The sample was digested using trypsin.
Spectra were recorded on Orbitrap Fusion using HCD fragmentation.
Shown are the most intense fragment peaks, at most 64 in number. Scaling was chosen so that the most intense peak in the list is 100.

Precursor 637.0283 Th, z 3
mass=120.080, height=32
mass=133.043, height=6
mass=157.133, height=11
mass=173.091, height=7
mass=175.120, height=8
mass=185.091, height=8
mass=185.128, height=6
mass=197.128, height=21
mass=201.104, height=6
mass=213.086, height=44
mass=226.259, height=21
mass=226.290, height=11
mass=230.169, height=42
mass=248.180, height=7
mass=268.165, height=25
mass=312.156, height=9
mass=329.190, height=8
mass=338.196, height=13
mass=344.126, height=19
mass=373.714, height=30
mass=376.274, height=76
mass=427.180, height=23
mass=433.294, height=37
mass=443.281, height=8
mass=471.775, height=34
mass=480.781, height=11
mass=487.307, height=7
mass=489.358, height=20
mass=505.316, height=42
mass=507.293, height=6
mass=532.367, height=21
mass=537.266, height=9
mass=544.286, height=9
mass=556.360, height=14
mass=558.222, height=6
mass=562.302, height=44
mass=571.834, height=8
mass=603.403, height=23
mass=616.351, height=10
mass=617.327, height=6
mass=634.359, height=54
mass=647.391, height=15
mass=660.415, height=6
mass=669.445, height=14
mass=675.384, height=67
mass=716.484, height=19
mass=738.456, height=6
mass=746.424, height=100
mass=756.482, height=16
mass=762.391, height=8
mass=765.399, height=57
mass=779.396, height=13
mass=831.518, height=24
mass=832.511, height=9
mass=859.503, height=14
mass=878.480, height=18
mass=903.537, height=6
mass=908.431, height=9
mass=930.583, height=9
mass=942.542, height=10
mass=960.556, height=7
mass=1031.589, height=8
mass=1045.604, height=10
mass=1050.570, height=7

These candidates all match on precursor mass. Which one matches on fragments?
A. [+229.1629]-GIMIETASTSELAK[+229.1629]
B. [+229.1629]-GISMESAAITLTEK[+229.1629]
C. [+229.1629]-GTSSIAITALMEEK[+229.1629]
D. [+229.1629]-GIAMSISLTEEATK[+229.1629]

C.

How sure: secure, 99%
Interpreted peaks:
* 746.424 = b6
* 376.274 = y1
* 675.384 = b5
* 765.399 = y4
* 634.359 = y3
* 562.302 = b4
* 230.169 = tag ion
* 505.316 = y2
* 878.480 = y5
* 647.391 = a5
* 859.503 = b7
* 157.133 = int. IA-28
* 616.351 = y3-18
* 942.542 = b8-18
* 544.286 = b4-18
* 1031.589 = b9
* 173.091 = int. TA
* 960.556 = b8
* 487.307 = y2-18
* 1050.570 = y7
* 617.327 = y3-17
* 185.128 = int. IA